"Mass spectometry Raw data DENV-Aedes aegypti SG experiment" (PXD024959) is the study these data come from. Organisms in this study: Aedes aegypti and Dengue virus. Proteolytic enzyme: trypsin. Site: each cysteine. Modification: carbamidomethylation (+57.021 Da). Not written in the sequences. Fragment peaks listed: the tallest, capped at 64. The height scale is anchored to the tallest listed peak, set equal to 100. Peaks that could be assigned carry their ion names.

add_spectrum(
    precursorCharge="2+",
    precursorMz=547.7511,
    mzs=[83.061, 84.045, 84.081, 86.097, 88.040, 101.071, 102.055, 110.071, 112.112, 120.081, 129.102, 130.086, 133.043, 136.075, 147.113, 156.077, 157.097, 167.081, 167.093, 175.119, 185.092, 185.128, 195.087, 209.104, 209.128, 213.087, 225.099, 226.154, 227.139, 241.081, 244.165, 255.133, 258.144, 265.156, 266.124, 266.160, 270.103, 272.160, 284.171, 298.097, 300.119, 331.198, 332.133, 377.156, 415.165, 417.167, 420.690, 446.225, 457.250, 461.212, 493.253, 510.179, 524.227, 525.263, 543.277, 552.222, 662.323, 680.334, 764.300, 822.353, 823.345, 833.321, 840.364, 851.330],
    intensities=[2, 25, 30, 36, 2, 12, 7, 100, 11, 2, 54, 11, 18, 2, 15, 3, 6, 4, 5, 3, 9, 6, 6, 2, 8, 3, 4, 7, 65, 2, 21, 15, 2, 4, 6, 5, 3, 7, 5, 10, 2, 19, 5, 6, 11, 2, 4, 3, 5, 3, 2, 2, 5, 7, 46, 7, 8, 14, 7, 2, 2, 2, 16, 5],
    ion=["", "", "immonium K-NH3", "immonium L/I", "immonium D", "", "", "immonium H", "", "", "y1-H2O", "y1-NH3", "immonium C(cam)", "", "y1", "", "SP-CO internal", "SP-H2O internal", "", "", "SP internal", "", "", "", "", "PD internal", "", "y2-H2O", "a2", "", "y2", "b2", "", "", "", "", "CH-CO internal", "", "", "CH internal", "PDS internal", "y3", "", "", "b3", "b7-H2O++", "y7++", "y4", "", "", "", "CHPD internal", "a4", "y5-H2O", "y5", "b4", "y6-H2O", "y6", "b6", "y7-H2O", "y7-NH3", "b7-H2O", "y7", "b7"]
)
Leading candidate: [+26.0157]-DLCHPDSPK
Conf.: 0.85
PTMs: an acetaldehyde adduct on the N-terminus | Calculated mass: 1093.4862 Da | Mass error: +1.3 ppm | Matched intensity: 79% | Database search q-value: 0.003 | From protein: Uncharacterized protein (110675609, A0A6I8U0E2) | Taxon: Aedes aegypti | Observed mass: 1093.488 Da